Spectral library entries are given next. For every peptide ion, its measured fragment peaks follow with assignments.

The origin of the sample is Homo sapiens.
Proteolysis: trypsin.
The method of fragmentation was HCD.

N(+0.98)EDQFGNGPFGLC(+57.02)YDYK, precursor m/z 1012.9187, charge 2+
120.081 203 F immonium
129.102 232 y1-H2O
199.071 447
217.082 329 a2
227.066 210 b2-H2O
244.093 557 int. DQ
245.076 840 b2
310.176 824 y2
355.125 242
360.104 854 b3
377.132 332
425.203 563 y3
439.129 325 int. C(+57.02)YD
456.189 190
488.163 310 b4
513.213 208
524.273 138
588.268 358 y4
748.297 999 y5
853.357 224
861.381 210 y6
918.405 819 y7
926.893 202
1147.718 165
1162.521 569 y9
1219.550 518 y10
1220.545 546 y10 isotope
1373.589 230 y12-NH3
1390.606 541 y12
1537.677 355 y13
1906.398 194
1967.575 213
ID confidence: very high

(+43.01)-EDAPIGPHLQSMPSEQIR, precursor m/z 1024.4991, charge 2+
110.072 279 H immonium
116.071 112
173.056 296 b1
175.119 578 y1
183.150 383 int. PI-CO
207.125 191 int. PH-CO
211.145 113 int. PI
223.156 97 int. HL-CO
235.120 516 int. PH
245.078 101
251.151 191 int. HL
268.166 418 int. PIG
274.131 202
288.083 994 b2
292.141 451 int. GPH
300.120 117
331.126 144 a3
359.121 807 b3
371.157 122
377.230 125
405.225 199 int. IGPH
416.263 233 y3
442.194 166 int. PSEQ
456.174 100 b4
474.283 101
502.278 168 int. PIGPH
533.284 102
615.362 118 int. PIGPHL
712.364 160 y6-NH3
729.391 999 y6
751.358 99
860.441 299
947.464 706 y8
1057.513 112 y9-H2O
1058.498 169 y9-NH3
1075.523 948 y9
1188.608 706 y10
1325.664 117 y11
1422.718 185 y12
1479.740 281 y13
ID confidence: very high